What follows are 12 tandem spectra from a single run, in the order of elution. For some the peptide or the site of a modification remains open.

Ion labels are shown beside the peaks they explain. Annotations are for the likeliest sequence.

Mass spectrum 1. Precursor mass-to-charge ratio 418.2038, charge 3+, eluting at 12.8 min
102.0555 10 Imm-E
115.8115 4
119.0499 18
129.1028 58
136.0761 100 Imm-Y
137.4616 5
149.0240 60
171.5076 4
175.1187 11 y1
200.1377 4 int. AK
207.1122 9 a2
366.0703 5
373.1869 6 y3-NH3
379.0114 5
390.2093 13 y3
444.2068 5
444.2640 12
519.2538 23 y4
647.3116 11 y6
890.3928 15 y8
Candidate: YAKNEGAENTR
ID confidence: 95%
Formula: C51H81N17O20
Residues the ladder does not order: Y1-K3, N4-E5, G6-A7, N9-T10

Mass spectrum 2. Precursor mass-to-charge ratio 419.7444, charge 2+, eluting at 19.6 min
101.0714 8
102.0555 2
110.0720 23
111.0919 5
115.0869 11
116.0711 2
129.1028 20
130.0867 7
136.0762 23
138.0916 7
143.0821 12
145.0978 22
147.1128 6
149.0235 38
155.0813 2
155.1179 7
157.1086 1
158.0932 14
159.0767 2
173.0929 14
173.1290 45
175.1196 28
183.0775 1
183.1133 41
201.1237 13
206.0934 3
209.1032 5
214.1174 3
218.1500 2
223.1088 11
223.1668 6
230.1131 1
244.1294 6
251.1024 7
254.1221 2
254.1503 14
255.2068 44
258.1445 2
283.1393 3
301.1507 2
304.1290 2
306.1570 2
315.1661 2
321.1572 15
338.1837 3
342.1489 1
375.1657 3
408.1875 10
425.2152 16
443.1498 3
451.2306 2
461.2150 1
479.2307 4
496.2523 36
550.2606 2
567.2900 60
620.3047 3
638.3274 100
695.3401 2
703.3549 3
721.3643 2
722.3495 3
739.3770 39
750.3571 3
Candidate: unknown
A peptide near this m/z would explain some peaks: VTAAASYR, 2+, precursor 419.73. Ions: 175.1196 -> y1, 201.1237 -> b2, 338.1837 -> y2, 425.2152 -> y3, 496.2523 -> y4, 567.2900 -> y5, 638.3274 -> y6, 739.3770 -> y7

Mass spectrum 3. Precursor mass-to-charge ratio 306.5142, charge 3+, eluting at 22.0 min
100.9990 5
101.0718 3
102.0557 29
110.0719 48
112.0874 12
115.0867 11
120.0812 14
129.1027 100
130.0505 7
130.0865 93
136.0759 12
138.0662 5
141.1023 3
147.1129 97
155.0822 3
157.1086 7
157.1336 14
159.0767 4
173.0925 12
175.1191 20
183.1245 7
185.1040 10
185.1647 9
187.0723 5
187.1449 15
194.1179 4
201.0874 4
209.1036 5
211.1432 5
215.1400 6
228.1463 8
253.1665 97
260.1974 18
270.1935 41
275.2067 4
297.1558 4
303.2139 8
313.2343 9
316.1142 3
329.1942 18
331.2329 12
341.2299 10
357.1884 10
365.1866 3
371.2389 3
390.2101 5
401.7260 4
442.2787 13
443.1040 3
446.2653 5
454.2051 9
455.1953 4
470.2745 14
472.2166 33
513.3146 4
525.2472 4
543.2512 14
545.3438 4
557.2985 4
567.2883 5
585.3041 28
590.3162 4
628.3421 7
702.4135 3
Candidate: unidentified

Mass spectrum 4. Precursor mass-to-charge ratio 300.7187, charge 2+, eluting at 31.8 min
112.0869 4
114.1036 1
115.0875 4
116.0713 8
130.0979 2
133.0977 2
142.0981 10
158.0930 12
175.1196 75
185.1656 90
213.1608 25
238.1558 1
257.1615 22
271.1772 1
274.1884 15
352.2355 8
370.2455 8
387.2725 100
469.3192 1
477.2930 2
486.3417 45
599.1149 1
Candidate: unassigned

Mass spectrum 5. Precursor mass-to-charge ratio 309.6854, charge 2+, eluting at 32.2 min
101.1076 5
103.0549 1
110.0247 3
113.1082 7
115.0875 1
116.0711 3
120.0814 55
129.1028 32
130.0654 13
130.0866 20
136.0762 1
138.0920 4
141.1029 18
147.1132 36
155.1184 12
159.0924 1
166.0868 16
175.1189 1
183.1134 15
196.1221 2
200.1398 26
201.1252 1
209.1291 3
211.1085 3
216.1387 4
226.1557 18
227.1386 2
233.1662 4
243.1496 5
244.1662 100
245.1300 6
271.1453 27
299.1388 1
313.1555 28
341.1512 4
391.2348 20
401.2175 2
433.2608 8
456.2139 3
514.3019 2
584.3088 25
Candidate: unidentified

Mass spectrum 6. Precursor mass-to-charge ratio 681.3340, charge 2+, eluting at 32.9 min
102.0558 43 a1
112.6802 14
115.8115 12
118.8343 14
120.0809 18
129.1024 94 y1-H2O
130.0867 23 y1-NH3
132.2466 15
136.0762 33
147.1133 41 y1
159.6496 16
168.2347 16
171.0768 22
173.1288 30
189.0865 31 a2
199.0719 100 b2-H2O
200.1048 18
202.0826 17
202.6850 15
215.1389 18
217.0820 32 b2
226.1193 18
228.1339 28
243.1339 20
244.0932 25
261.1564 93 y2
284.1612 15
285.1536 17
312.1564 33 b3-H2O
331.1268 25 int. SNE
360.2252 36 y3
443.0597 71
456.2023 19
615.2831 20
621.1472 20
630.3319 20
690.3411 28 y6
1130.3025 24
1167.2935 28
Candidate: ESIENVSNEVNK
ID confidence: 90%
Formula: C55H92N16O24
Residues the ladder does not order: E1-S2, I3-V6, S7-E9

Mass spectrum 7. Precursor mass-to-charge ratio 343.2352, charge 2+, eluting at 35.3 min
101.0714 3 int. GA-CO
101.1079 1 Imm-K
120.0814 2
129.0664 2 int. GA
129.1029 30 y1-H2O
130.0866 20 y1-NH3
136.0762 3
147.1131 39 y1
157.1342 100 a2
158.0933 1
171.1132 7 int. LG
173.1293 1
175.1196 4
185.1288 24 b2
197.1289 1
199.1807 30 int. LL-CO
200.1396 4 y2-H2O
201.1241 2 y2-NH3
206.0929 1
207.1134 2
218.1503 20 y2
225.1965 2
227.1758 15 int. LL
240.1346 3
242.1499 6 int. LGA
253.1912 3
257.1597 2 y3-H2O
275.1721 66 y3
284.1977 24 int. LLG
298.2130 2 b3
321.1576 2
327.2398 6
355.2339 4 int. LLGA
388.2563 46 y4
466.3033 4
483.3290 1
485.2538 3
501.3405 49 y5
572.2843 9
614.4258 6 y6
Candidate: ALLLGAK
ID confidence: 95%
Formula: C32H60N8O8
Residues the ladder does not order: none

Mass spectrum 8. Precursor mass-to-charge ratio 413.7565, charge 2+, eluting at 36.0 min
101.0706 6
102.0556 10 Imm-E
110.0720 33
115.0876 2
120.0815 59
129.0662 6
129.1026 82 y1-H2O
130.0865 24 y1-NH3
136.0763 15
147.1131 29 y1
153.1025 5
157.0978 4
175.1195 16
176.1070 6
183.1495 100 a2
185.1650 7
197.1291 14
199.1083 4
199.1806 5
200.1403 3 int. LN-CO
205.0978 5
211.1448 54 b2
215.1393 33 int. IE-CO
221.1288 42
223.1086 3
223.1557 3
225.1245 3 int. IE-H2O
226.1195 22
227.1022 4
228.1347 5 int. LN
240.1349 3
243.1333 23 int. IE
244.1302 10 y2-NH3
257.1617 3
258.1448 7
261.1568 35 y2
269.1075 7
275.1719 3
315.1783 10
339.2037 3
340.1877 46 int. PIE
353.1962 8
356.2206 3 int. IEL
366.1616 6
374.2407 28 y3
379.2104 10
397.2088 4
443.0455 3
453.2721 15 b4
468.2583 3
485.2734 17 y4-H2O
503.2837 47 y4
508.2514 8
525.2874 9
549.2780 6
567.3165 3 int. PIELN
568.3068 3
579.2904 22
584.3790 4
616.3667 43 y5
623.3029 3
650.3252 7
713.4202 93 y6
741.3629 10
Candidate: IPIELNK
ID confidence: 95%
Formula: C38H67N9O11
Residues the ladder does not order: none

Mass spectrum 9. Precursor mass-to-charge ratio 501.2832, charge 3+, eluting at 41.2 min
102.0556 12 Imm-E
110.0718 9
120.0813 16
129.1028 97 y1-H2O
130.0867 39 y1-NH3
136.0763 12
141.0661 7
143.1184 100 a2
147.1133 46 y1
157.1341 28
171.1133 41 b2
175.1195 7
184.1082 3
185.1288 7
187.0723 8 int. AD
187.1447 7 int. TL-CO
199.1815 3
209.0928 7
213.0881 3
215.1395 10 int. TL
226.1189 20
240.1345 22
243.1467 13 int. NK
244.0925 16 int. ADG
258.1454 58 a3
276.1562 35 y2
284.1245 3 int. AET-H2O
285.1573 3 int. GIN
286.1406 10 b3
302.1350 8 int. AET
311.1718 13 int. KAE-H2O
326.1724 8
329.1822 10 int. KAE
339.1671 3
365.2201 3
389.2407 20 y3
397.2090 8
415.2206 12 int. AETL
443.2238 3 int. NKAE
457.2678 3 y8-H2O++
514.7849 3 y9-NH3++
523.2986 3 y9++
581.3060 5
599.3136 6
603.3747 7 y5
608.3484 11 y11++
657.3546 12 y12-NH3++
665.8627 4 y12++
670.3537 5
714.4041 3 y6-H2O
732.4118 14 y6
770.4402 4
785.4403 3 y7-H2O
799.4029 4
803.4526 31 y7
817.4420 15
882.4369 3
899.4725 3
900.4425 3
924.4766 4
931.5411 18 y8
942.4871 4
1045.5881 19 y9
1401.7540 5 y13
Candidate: VADGINKAETLIEK at M+1
ID confidence: 90%
Formula: C65H113N17O23
Residues the ladder does not order: G4-I5, T10-L11

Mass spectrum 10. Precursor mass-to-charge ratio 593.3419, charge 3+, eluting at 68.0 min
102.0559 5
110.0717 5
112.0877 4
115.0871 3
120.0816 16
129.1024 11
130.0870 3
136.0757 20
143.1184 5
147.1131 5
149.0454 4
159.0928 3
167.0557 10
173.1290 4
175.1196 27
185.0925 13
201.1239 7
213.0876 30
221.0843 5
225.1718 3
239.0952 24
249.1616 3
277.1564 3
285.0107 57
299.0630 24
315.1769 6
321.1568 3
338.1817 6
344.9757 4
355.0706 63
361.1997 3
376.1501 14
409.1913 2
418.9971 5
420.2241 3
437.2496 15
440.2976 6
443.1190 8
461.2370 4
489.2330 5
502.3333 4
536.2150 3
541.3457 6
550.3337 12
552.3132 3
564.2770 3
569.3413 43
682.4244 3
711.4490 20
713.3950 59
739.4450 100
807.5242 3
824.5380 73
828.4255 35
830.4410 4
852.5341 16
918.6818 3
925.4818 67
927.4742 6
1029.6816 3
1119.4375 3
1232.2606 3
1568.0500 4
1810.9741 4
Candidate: no reliable match
A peptide near this m/z would explain some peaks: RLGLELGLPDYLVYR, 3+, precursor 593.01. Ions: 175.1196 -> y1, 338.1817 -> y2, 437.2496 -> y3, 440.2976 -> b4, 550.3337 -> y4, 569.3413 -> b5, 682.4244 -> b6, 713.3950 -> y5, 739.4450 -> b7, 828.4255 -> y6, 852.5341 -> b8, 925.4818 -> y7

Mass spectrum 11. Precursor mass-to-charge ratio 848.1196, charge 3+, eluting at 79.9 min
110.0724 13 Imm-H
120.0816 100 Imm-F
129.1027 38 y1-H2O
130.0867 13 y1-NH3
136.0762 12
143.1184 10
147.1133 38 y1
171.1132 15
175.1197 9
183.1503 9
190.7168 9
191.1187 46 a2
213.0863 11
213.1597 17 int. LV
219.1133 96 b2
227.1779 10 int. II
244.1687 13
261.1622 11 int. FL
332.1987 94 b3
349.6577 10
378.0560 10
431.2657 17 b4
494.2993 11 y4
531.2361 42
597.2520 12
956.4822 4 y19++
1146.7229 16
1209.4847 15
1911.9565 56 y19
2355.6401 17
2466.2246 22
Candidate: AFLVVTPPGHGGADVSADMIISFLK
ID confidence: 90%
Formula: C117H184N28O33S
Residues the ladder does not order: A1-F2, V5-T6, P7-I21, S22-L24

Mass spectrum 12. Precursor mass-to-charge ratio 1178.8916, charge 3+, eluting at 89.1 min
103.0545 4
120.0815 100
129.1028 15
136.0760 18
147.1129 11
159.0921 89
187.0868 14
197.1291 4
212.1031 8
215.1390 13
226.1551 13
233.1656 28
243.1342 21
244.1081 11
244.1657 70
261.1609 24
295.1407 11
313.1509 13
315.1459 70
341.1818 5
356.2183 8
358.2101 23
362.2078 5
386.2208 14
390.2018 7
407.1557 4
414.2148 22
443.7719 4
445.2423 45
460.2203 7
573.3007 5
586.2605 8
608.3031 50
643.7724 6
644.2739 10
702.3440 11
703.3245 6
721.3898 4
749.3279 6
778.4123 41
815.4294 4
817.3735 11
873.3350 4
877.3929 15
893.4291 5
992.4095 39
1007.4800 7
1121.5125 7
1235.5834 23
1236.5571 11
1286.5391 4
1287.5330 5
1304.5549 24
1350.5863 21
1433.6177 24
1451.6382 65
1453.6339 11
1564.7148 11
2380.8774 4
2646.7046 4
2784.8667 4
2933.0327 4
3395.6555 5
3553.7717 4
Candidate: unassigned

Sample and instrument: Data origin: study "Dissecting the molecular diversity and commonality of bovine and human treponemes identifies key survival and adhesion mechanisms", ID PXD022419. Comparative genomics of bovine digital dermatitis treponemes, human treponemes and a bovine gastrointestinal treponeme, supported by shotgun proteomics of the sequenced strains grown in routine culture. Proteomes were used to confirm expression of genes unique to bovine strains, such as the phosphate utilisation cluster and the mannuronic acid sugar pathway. The peptides come from proteins digested with trypsin. The mass spectrometer was Q Exactive.